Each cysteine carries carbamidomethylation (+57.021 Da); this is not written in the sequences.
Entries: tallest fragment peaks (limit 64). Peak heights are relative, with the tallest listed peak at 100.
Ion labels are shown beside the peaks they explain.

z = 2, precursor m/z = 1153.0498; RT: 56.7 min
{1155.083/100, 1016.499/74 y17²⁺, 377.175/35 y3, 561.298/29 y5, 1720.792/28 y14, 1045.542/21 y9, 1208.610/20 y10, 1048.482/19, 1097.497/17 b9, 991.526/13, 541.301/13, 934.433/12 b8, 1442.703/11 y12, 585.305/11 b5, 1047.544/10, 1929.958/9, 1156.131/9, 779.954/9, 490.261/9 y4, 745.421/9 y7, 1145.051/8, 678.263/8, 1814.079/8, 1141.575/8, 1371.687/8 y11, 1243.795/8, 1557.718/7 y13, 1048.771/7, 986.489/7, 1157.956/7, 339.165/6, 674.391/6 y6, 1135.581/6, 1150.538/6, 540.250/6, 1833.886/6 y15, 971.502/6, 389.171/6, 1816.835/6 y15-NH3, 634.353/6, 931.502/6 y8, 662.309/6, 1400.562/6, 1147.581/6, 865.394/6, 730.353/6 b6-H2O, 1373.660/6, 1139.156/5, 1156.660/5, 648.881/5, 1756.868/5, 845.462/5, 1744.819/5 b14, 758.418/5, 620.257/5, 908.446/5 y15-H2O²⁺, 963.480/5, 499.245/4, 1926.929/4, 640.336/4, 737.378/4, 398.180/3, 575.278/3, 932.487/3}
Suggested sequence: LCPTLYDAYYNWAIAISDR (prob. 99%)
Modified residues: only the fixed ones
Theoretical neutral mass: 2304.0885 Da
Error: -1.5 ppm
Explained intensity: 46%
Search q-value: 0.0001
Precursor neutral mass: 2304.085 Da
Order taken from the database: L1-C2, P3-T4, S17-R19

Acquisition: Organism: Arabidopsis thaliana. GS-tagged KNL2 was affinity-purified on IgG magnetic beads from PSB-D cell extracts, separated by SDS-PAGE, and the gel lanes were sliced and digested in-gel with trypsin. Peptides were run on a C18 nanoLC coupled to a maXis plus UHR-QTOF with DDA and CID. Recorded for this sample: extract: IgG bead affinity purification, in-gel tryptic digest. The peptides result from digestion with trypsin. Instrument = maXis.